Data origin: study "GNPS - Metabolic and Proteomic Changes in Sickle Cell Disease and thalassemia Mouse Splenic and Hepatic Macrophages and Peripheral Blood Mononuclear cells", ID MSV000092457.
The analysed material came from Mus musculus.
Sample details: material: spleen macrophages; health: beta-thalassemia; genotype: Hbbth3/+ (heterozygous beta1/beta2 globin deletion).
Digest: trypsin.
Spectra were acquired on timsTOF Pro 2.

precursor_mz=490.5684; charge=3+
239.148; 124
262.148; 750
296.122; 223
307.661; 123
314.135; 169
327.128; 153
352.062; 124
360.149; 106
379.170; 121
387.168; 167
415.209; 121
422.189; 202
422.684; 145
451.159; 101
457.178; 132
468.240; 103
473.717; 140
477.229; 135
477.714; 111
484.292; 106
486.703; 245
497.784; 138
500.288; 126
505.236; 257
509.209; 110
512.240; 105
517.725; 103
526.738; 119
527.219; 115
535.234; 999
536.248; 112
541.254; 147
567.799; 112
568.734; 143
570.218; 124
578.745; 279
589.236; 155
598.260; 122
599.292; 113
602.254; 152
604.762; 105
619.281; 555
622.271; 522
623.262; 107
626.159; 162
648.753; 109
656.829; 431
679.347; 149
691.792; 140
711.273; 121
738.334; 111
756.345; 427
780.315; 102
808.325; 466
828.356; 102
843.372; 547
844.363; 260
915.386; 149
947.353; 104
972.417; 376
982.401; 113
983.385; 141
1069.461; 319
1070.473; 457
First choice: LISSPESHNQDSR (prob. 0.99)
Molecular formula: C59H96N20O24
Source protein: Sterile alpha motif domain-containing protein 9-like (Samd9l, Q69Z37)
Residues: 75-87
Observed mass: 1468.683 Da
Order not shown by the fragments: Q10-D11, S12-R13
Peak labels: 262.148 = y2 | 505.236 = y4 | 619.281 = y5 | 756.345 = y6 | 843.372 = y7 | 422.189 = y7++ | 972.417 = y8 | 486.703 = y8++ | 1069.461 = y9 | 535.234 = y9++ | 578.745 = y10++ | 622.271 = y11++ | 360.149 = y3-NH3 | 602.254 = y5-NH3 | 738.334 = y6-H2O | 477.714 = y8-H2O++ | 296.122 = internal SPE-H2O | 314.135 = internal SPE